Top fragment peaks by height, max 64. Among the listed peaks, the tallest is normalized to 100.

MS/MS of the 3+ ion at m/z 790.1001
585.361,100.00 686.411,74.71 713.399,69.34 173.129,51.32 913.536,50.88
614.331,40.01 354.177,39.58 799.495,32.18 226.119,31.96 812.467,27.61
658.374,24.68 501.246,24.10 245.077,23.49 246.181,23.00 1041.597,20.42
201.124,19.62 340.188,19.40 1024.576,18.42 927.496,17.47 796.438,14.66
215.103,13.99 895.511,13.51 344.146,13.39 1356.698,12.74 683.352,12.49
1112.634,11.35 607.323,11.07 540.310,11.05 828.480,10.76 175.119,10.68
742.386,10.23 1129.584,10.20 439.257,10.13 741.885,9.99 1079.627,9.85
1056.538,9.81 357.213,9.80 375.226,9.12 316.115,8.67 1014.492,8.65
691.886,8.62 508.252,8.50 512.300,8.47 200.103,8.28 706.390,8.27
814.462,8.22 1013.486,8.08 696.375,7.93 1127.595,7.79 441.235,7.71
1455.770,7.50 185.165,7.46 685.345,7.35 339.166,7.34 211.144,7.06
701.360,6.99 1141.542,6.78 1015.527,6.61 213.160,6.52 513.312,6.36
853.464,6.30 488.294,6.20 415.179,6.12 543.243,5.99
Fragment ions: 246.181 [y2]; 375.226 [y3]; 585.361 [y5]; 686.411 [y6]; 799.495 [y7]; 913.536 [y8]; 1041.597 [y9]; 1112.634 [y10]; 1356.698 [y12]; 201.124 [b2]; 701.360 [b6]; 357.213 [y3-H2O]; 1024.576 [y9-NH3]; 512.300 [y9-H2O++]; 683.352 [b6-H2O]; 796.438 [b7-H2O]; 895.511 [b8-H2O]; 173.129 [a2]; 200.103 [int AQ]; 211.144 [int IP]; 215.103 [int VD]; 226.119 [int PQ]; 245.077 [int DE]; 316.115 [int DEA]; 340.188 [int PLE]; 344.146 [int VDE]; 354.177 [int PQQ]; 439.257 [int PLEV]; 441.235 [int TPLE]; 501.246 [int PQQF]; 614.331 [int PQQFL]; 713.399 [int PQQFLV]
Suggested sequence: SIPQQFLVVDEAQNLTPLEVK
Confidence: 99%
Intensity explained: 72% | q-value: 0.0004 | Order taken from the database: S1-I2, P3-F6, L7-V9, D10-E11, P17-L18, V20-K21
Apparently also in the isolation window: IVGYDAYTQSQGAC[Carbamidomethyl]FVVFEGR [z=3] - 175.119 [y1]; 213.160 [b2]; 508.252 [y4]; 607.323 [y5]; 706.390 [y6]; 853.464 [y7]; 1013.486 [y8]; 1141.542 [y10]

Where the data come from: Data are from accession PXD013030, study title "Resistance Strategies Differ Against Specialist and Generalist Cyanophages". Experimental condition: organism: Synechococcus; treatment: cyanophage infection. Proteins were subjected to digestion with trypsin. Fragmentation: HCD; instrument: Q Exactive.